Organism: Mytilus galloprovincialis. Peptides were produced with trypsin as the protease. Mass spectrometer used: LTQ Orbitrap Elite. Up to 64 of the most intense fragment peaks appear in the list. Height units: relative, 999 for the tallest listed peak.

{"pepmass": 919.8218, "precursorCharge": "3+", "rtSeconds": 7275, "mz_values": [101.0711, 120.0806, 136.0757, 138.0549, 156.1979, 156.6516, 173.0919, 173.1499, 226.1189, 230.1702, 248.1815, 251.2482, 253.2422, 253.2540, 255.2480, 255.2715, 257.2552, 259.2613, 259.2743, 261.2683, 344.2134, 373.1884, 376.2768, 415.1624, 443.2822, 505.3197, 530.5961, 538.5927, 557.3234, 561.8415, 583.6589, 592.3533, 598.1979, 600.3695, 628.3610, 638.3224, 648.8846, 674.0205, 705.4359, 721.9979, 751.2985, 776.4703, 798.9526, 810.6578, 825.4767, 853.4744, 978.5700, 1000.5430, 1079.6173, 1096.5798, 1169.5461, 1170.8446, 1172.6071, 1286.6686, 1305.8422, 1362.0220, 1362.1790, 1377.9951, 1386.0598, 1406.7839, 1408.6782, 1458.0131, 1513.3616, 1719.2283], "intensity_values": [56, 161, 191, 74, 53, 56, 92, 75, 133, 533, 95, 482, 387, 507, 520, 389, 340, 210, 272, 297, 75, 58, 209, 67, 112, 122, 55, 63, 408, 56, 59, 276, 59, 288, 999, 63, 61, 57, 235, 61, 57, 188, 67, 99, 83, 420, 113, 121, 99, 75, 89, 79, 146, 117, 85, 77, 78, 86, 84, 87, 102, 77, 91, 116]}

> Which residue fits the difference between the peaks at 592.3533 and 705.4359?
Subtraction gives 113.0826, which matches the residue mass of leucine or isoleucine (L/I) (113.0841).

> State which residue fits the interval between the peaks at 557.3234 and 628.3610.
It works out to 71.0376, which fits alanine (A) (residue mass 71.0371).

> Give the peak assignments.
376.2768: y1; 505.3197: y2; 592.3533: y3; 705.4359: y4; 776.4703: y5; 978.5700: y7; 1079.6173: y8; 344.2134: b1; 443.2822: b2; 557.3234: b3; 628.3610: b4; 853.4744: b6; 1000.5430: b7; 1286.6686: b10; 600.3695: a4; 825.4767: a6; 373.1884: int. PQF; 101.0711: imm(Q); 120.0806: imm(F); 136.0757: imm(Y); 230.1702: tag ion

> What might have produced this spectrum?
(+229.16)-NVNAPQFTANQYTTTTAISEK(+229.16)
Assignment confidence: very high

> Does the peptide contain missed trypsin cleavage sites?
Zero.

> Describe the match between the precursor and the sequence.
The deviation from the calculated m/z of 919.8202 is +1.8 ppm.

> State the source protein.
Cadherin domain-containing protein (MGAL_10B028707, A0A8B6GLY9), residues 27 to 47.